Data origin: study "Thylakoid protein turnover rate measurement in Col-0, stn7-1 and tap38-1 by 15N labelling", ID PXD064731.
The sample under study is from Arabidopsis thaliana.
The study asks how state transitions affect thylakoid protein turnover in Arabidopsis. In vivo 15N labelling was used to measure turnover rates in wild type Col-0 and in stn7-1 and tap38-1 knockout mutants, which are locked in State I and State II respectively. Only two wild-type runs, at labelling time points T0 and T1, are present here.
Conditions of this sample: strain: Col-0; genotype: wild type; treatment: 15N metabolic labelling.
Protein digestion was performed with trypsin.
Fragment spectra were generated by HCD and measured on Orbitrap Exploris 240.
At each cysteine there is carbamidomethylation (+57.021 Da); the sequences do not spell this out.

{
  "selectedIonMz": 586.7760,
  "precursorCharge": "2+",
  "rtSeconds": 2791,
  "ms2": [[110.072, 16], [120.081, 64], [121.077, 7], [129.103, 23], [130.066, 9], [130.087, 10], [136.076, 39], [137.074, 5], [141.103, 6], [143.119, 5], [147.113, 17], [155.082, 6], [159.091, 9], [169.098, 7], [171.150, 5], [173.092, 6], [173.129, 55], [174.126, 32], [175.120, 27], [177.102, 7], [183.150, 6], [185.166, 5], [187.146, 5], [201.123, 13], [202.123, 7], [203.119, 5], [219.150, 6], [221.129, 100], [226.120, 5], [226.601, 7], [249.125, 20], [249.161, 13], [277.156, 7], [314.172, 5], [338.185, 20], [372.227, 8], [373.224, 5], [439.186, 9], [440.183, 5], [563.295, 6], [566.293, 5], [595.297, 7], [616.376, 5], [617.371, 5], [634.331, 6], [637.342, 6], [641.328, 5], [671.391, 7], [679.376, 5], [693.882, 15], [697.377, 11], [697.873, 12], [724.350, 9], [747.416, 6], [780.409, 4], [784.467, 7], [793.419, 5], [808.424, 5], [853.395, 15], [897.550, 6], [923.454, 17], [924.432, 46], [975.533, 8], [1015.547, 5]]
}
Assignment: TFAEEFLCR (almost certain)
Modified residues: only the fixed ones
Error: +3.6 ppm
Bonds covered: 4 of 8
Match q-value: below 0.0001
Precursor neutral mass: 1171.537 Da
Annotated peaks: F immonium = 120.08, y1 = 175.12, a2 = 221.13, b2 = 249.13, y5 = 724.35, y6 = 853.40, y7 = 924.43